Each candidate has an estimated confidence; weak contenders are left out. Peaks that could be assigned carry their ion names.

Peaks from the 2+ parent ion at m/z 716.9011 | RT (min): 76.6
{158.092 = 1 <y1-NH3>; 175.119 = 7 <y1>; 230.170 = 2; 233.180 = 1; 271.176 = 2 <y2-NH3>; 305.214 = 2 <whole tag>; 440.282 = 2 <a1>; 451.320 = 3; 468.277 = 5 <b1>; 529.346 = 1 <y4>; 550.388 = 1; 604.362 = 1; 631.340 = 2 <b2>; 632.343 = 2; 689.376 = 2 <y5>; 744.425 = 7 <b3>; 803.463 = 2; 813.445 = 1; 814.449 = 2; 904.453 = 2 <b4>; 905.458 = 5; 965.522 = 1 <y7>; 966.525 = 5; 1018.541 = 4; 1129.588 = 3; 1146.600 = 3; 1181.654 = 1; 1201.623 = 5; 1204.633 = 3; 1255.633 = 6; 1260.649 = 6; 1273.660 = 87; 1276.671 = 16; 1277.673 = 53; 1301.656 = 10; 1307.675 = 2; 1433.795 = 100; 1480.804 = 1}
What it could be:
1. (tmtpro)-YYLC(cam)LQLR, probability 90%
Mods: a TMTpro tag on the N-terminus and carbamidomethylation on C4
Formula: C60[13C]7H106N14[15N]2O16S
Error: +0.5 ppm
Residues whose order the peaks leave open: L5-L7

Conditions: Organism: Rattus norvegicus. Experimental condition: material: hippocampus; time: young adult (8 weeks old at start); tmt mix: ethanol gavage and water gavage rats; fraction: 18. The digestion used trypsin. The spectra were recorded on Q Exactive HF.